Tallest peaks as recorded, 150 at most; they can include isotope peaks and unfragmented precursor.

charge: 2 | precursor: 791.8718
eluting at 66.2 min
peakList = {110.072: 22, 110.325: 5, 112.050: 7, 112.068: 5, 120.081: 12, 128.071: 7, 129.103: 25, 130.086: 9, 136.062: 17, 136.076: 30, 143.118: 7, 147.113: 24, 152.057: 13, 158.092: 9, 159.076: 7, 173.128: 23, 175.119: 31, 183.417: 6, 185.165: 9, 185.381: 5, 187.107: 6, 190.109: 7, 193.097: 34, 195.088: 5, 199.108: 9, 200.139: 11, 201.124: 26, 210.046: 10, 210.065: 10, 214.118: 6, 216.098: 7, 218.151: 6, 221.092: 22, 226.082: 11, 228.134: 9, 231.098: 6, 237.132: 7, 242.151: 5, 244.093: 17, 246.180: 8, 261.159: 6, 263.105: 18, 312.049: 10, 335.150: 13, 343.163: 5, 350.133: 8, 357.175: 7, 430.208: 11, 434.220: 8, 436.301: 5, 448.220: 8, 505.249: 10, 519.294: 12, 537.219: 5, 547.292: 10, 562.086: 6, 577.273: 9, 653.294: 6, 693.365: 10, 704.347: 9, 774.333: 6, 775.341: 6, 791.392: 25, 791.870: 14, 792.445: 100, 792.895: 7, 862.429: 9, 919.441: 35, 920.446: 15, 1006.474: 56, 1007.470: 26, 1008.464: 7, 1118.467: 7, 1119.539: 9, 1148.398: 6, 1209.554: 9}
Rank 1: GYENLSGASQAAVC(+57.02)R (0.99)
Formula: C64H103N21O24S
Calculated mass: 1581.7206 Da
Precursor mass error: +5.4 ppm
Bonds covered: 11 of 14
Organism: Caenorhabditis elegans
Measured neutral mass: 1581.729 Da
Matched peaks: 1006.47 y10, 919.44 y9, 193.10 a2, 175.12 y1, 136.08 Imm-Y, 1007.47 y10 13C, 221.09 b2, 920.45 y9 13C, 791.87 p++, 335.15 y2, 505.25 y4, 577.27 b5, 1119.54 y11, 158.09 y1-NH3, 862.43 y8, 704.35 y6, 434.22 y3, 350.13 b3, 216.10 int(SGA), 357.18 int(ENL), 774.33 b8-H2O, 775.34 b8-H2O 13C, 242.15 int(AAV)

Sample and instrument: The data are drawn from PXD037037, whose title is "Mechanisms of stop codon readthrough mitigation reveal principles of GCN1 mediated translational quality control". Species listed for the study: Caenorhabditis elegans and Homo sapiens. The sample was digested using trypsin. Mass spectrometer Q Exactive HF, fragmentation HCD.